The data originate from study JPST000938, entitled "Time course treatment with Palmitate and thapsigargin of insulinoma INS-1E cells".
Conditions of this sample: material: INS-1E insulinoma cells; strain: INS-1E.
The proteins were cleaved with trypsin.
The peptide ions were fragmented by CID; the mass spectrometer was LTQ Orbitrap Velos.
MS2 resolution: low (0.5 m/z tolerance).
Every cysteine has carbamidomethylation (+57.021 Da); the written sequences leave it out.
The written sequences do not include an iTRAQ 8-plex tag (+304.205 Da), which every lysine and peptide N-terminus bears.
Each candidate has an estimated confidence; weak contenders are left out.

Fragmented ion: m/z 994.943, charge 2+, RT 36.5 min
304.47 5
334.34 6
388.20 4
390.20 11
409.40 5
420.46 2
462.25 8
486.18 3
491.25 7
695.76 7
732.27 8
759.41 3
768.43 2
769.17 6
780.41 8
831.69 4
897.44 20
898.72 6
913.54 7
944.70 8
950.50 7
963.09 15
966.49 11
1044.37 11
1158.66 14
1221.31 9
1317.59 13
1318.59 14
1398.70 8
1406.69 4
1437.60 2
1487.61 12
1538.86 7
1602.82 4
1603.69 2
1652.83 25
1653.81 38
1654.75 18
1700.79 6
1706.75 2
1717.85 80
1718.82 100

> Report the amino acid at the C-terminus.
R, arginine.

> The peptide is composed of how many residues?
15 residues.

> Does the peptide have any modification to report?
Yes, report oxidation on M6.

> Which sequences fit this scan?
GQYDEM[Oxidation]GESVADDPR (0.99)

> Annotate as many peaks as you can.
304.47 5 ?
334.34 6 a1
388.20 4 ?
390.20 11 ?
409.40 5 ?
420.46 2 ?
462.25 8 a2
486.18 3 ?
491.25 7 ?
695.76 7 ?
732.27 8 ?
759.41 3 y7
768.43 2 b4
769.17 6 ?
780.41 8 ?
831.69 4 ?
897.44 20 b5
898.72 6 ?
913.54 7 ?
944.70 8 ?
950.50 7 ?
963.09 15 ?
966.49 11 ?
1044.37 11 b6
1158.66 14 ?
1221.31 9 y11
1317.59 13 b9
1318.59 14 y12-H2O
1398.70 8 b10-H2O
1406.69 4 ?
1437.60 2 ?
1487.61 12 b11
1538.86 7 ?
1602.82 4 b12
1603.69 2 b12 M+1
1652.83 25 ?
1653.81 38 ?
1654.75 18 ?
1700.79 6 b13-NH3
1706.75 2 ?
1717.85 80 b13
1718.82 100 b13 M+1

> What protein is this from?
Protein piccolo (Pclo, Q9JKS6, Rattus norvegicus), residues 3366 to 3380.

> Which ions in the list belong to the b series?
b4, b5, b6, b9, b11, b12 and b13.

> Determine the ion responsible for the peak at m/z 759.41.
The signal at m/z 759.41 is annotated y7: the last 7 residues (SVADDPR), charge 1+.